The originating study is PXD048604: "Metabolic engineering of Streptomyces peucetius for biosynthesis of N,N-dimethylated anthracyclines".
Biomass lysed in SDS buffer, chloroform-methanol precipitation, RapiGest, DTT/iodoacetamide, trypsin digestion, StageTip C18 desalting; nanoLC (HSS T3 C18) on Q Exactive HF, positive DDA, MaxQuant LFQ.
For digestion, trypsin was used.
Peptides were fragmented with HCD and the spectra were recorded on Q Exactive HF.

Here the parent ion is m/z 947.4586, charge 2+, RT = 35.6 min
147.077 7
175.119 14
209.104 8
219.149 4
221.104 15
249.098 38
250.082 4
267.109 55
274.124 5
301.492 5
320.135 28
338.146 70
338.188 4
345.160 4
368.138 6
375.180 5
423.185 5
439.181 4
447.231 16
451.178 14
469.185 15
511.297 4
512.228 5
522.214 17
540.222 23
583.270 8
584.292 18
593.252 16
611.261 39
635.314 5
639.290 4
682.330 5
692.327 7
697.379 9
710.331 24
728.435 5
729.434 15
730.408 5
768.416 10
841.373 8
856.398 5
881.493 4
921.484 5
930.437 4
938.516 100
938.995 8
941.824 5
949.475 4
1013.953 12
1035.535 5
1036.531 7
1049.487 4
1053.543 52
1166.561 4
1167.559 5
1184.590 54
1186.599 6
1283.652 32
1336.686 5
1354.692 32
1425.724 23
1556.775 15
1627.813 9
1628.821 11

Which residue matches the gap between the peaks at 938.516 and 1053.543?
The interval measures 115.027 and matches asparagine (N) with deamidation, residue mass 115.027.

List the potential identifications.
#1 EHAMAAVMN[Deamidated]GIALHGNTR (confidence 99%)

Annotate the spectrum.
y1 at 175.119; y4 at 447.231; y5 at 584.292; y6 at 697.379; y7 at 768.416; y8 at 881.493; y9 at 938.516; y10 at 1053.543; y11 at 1184.590; y12 at 1283.652; y13 at 1354.692; y14 at 1425.724; y15 at 1556.775; y16 at 1627.813; b2 at 267.109; b3 at 338.146; b4 at 469.185; b5 at 540.222; b6 at 611.261; b7 at 710.331; b8 at 841.373; y9-NH3 at 921.484; y10-H2O at 1035.535; y10-NH3 at 1036.531; y11-H2O at 1166.561; y11-NH3 at 1167.559; y13-H2O at 1336.686; b2-H2O at 249.098; b3-H2O at 320.135; b4-H2O at 451.178; b5-H2O at 522.214; b6-H2O at 593.252; b7-H2O at 692.327; a5 at 512.228; a6 at 583.270; a7 at 682.330; HA internal at 209.104; AMA internal at 274.124; AMAA internal at 345.160; y16 M+1 at 1628.821